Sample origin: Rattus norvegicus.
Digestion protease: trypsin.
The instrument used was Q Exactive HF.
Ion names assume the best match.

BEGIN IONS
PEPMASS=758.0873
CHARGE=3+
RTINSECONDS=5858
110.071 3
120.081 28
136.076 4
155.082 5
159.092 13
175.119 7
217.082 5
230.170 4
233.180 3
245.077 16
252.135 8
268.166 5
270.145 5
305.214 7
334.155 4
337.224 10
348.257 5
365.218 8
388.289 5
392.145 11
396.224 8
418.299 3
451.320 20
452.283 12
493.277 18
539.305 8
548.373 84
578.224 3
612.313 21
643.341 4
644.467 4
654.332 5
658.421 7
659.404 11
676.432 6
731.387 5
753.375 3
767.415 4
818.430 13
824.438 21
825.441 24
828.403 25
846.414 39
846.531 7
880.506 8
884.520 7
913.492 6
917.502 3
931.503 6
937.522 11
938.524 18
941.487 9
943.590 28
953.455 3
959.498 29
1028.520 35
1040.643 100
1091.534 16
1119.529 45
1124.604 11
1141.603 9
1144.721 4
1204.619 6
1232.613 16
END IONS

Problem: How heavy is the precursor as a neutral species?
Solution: 2271.240 Da = 3 × (m/z − 1.00728).

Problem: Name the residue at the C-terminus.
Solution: Residue: lysine (K).

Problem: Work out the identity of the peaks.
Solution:
- y1 +K[TMTpro], 451.320
- y2 +P, 548.373
- y3 +Q, 676.432
- y5 +GL, 846.531
- y6 +P, 943.590
- y7 +P, 1040.643
- b1 +[TMTpro]-F, 452.283
- b2 +C[Carbamidomethyl], 612.313
- b4 +FS, 846.414
- b5 +L, 959.498
- b6 +C[Carbamidomethyl], 1119.529
- b7 +L, 1232.613
- y3-H2O, 658.421
- y3-NH3, 659.404
- b4-H2O, 828.403
- b5-H2O, 941.487
- a3, 731.387
- a5, 931.503
- a6, 1091.534
- a7, 1204.619
- internal PG, 155.082
- internal PPG, 252.135
- internal PGL, 268.166
- internal LPPG, 365.218
- internal PGLQ, 396.224
- internal PPGLQ, 493.277
- imm(F), 120.081
- whole tag, 305.214

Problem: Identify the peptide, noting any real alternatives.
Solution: [TMTpro]-FC[Carbamidomethyl]FSLC[Carbamidomethyl]LPPGLQPK[TMTpro] [secure]